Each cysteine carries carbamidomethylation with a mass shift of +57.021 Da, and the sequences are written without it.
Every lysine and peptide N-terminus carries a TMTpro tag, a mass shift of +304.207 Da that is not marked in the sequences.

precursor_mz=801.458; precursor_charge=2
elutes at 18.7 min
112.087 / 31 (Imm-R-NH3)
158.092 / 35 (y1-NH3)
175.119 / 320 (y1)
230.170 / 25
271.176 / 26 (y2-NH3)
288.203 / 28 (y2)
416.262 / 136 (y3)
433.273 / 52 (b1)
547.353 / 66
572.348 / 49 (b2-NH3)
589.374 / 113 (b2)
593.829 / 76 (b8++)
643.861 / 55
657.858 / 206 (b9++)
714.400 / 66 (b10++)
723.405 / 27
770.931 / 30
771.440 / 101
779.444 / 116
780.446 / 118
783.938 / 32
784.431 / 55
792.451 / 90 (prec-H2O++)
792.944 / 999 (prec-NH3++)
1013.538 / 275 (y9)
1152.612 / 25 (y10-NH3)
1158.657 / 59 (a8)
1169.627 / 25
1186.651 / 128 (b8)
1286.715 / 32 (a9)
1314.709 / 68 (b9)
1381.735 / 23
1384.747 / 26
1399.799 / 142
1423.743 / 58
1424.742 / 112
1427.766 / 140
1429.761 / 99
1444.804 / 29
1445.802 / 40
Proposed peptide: QRPQATAEQIR, probability 0.99
Calculated mass: 1600.8970 Da
Explained intensity: 68%
Bond coverage: 5 of 10
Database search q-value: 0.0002
Species: Homo sapiens
Observed mass: 1600.901 Da

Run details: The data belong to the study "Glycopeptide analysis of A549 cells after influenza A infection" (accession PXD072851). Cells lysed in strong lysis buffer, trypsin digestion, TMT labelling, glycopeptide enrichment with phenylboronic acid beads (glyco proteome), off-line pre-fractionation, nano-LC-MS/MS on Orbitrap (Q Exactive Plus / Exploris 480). Recorded for this sample: organism: Homo sapiens; influenza A virus; strain: A549; material: cells; fraction: F13. The digest was prepared with trypsin. For these spectra the fragmentation method was HCD.